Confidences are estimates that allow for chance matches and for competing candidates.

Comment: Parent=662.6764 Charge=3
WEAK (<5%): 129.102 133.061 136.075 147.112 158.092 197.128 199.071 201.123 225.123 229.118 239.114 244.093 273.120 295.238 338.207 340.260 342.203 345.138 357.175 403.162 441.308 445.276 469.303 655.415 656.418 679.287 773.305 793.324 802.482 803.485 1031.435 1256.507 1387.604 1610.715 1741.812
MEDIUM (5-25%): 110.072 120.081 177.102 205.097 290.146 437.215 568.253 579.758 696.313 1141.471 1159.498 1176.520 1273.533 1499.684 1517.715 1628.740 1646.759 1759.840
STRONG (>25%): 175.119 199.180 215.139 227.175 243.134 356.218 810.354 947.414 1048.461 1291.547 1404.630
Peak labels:
199.180 → a2
227.175 → b2
243.134 → internal LE
1291.547 → y10
947.414 → y7
175.119 → y1
810.354 → y6
215.139 → internal LE-28
1048.461 → y8
1404.630 → y11
356.218 → internal LLE
1517.715 → y12
1159.498 → y9-17
1176.520 → y9
120.081 → immonium F
568.253 → y4
696.313 → y5
1628.740 → y13-18
110.072 → immonium H
437.215 → y3
1759.840 → y14
1646.759 → y13
1273.533 → y10-18
579.758 → y9-18(2+)
290.146 → y2
340.260 → b3
244.093 → internal DQ
469.303 → b4
1387.604 → y11-17
229.118 → internal LD
342.203 → internal LLD
793.324 → y6-17
357.175 → internal LDQ
338.207 → internal LLE-18
441.308 → a4
239.114 → internal TH
225.123 → internal LE-18
679.287 → y5-17
345.138 → internal DQT
1031.435 → y8-17
273.120 → y2-17
158.092 → y1-17
201.123 → internal LD-28
Likeliest peptide: LLLELLDQTHNQMFDR (prob. 0.99)
Modifications: none; Formula: C87H140N24O27S; Mass error: +1.7 ppm; Explained intensity: 90%; Cleavages seen: 14 of 15; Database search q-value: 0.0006; Residues the ladder does not order: none

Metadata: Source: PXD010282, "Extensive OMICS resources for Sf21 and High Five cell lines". The study covers Spodoptera frugiperda and Trichoplusia ni. Sample details: strain: Sf21; material: cells; extract: tryptic peptides, high pH reversed-phase prefractionated; method: MaxQuant Andromeda peak list, HCD FTMS. Protein cleavage by trypsin. Note that fragments of known charge are reported as if singly charged.